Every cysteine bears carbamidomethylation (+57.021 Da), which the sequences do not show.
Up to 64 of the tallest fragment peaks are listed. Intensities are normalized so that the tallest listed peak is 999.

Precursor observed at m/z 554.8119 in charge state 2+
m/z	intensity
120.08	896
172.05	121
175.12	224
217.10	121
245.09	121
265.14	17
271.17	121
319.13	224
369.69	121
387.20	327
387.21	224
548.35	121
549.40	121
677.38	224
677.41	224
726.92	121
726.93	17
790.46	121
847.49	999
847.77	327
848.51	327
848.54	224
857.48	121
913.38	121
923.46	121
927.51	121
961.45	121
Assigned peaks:
y1 +R: 175.12
y4 +FLL: 548.35
y5 +E: 677.41
y6 +L: 790.46
y7 +G: 847.49
b3 +FNG: 319.13
y2-NH3: 271.17
b2-NH3: 245.09
imm F: 120.08
y7 iso1: 848.51
Candidate sequences:
1) FNGLEFLLR [almost certain, 99%]
Molecular formula: C53H81N13O13; Theoretical neutral mass: 1107.6077 Da; Error: +1.4 ppm; Matched intensity: 57%; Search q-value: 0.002; Precursor neutral mass: 1107.609 Da; Order taken from the database: F1-N2, F6-L8

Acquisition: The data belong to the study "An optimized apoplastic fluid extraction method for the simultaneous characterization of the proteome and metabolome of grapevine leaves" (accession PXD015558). The analysed material came from Vitis vinifera. Experimental condition: material: leaf apoplastic fluid; extract: apoplastic proteins, methanol/ammonium acetate precipitated, in-gel trypsin digest. Digestion enzyme: trypsin. The spectra were recorded on TripleTOF 6600.